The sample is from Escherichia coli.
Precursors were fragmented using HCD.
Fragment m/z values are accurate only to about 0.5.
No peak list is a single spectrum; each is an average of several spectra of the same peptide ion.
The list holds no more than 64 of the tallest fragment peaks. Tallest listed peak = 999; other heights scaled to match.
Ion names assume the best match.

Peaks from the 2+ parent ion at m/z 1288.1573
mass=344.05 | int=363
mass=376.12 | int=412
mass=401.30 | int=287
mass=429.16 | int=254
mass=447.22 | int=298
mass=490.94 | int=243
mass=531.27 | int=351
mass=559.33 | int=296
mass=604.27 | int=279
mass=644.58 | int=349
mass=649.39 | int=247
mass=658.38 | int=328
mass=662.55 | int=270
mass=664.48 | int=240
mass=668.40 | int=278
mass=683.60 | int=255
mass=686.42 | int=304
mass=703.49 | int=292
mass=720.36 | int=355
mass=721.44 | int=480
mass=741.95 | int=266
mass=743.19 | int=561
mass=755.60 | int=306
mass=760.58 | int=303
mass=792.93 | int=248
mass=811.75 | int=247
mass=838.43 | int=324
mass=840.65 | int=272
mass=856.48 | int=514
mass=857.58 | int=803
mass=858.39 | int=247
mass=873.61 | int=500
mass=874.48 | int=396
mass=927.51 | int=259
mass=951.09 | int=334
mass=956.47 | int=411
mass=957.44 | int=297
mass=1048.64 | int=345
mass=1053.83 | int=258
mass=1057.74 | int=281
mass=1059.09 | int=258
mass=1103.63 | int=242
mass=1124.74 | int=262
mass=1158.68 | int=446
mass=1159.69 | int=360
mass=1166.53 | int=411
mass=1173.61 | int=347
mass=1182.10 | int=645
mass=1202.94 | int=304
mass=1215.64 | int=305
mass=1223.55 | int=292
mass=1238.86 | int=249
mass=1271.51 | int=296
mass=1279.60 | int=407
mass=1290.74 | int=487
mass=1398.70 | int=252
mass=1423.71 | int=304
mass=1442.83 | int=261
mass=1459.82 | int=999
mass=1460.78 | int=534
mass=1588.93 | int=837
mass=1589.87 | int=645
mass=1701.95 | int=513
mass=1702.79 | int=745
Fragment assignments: {"y3": 376.12, "y4": 447.22, "y6": 649.39, "b6-H2O": 686.42, "y7-NH3": 703.49, "y7": 720.36, "b8-H2O": 856.48, "y8": 857.58, "y8 isotope": 858.39, "y18-H2O^2+": 927.51, "y9": 956.47, "y9 isotope": 957.44, "y10": 1057.74, "y21^2+": 1124.74, "y11": 1158.68, "y11 isotope": 1159.69, "b11": 1173.61, "y22^2+": 1182.10, "y23^2+": 1238.86, "parent-H2O^2+": 1279.60, "y14-NH3": 1442.83, "y14": 1459.82, "y14 isotope": 1460.78, "y15": 1588.93, "y15 isotope": 1589.87, "y16": 1701.95}
Matches:
1. VIN[Deamidated]DNFGIIEGLMTTVHATTATQK - 70%
2. VINDN[Deamidated]FGIIEGLMTTVHATTATQK - 30%
These differ only in where the modification sits.
From protein: Glyceraldehyde-3-phosphate dehydrogenase A (gapA, P0A9B2)